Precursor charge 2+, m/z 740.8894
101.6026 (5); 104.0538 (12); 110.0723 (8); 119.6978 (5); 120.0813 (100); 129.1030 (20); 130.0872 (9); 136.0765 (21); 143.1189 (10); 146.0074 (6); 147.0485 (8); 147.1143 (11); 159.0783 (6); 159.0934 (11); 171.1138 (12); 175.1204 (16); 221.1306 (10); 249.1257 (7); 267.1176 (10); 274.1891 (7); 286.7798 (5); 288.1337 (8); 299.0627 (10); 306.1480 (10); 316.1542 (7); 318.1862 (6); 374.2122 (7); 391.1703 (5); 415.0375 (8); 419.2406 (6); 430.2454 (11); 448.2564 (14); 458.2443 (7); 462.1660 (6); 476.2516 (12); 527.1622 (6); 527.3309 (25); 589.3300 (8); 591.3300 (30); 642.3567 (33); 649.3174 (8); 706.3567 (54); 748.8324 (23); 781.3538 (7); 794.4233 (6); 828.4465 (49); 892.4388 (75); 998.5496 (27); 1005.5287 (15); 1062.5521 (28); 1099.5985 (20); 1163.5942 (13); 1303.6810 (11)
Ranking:
- IGFTGLWN[+0.9840]GLM[+15.9949]VR (99%)
Calculated monoisotopic mass: 1479.7544 Da
Explained intensity: 75%
Bond coverage: 9 of 12
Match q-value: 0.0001
From protein: Mitochondrial phosphate carrier protein 2 (PIC2, P40035)
Position in protein: 260-272
Taxon: Saccharomyces cerevisiae
Neutral mass: 1479.764 Da
Interpreted peaks: 120.0813 -> imm(F), 892.4388 -> y7, 706.3567 -> y6, 828.4465 -> y7-CH4SO, 642.3567 -> y6-CH4SO, 591.3300 -> y5, 1062.5521 -> y9, 998.5496 -> y9-CH4SO, 527.3309 -> y5-CH4SO, 1099.5985 -> y10-CH4SO, 175.1204 -> y1, 1005.5287 -> y8, 448.2564 -> a5, 1163.5942 -> y10, 104.0538 -> imm(M), 171.1138 -> b2, 476.2516 -> b5, 159.0934 -> imm(W), 1303.6810 -> y12-CH4SO, 306.1480 -> internal GFT, 143.1189 -> a2, 221.1306 -> internal FT-CO, 589.3300 -> b6, 288.1337 -> internal GFT-H2O, 458.2443 -> b5-H2O, 249.1257 -> internal FT, 274.1891 -> y2, 318.1862 -> b3, 159.0783 -> internal TG

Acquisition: Sample organism: Saccharomyces cerevisiae. Experimental condition: material: mitochondria; genotype: fmp40 deletion; method: Orbitrap Exploris 480, DDA positive mode. Protease for the digest: trypsin. Spectra were acquired by HCD fragmentation.